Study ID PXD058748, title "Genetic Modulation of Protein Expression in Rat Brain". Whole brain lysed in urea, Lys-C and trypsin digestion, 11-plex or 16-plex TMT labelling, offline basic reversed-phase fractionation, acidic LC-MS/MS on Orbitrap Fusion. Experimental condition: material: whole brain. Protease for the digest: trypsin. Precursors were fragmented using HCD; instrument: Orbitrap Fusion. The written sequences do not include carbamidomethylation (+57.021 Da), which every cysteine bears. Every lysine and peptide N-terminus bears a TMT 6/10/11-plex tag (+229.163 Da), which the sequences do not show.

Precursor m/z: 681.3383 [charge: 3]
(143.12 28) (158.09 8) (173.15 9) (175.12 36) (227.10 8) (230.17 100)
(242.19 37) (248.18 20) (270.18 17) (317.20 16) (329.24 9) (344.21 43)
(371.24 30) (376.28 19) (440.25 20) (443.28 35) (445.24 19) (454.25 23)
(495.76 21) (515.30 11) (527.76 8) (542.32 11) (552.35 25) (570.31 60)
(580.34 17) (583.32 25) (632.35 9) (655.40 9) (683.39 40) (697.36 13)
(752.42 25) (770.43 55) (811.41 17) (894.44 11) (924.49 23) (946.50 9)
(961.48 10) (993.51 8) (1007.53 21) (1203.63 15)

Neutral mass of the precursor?
Applying (m/z − 1.00728) × 3 yields 2040.993 Da.

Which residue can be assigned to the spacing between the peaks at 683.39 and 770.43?
The match is serine (S): gap 87.04, residue mass 87.03.

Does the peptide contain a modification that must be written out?
Yes. Modification entry: oxidation on M7 and oxidation on M14.

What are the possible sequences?
NPEISHM(+15.99)LNNPDIM(+15.99)R [near certain, 99%]

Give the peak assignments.
230.17 intact tag
570.31 b3
770.43 b5
344.21 b1
683.39 b4
175.12 y1
371.24 y3-CH4SO
752.42 b5-H2O
583.32 y5-CH4SO
454.25 b6^2
924.49 y8-CH4SO
445.24 b6-H2O^2
811.41 y7-CH4SO
697.36 y6-CH4SO
542.32 a3
655.40 a4
527.76 b7^2
158.09 y1-NH3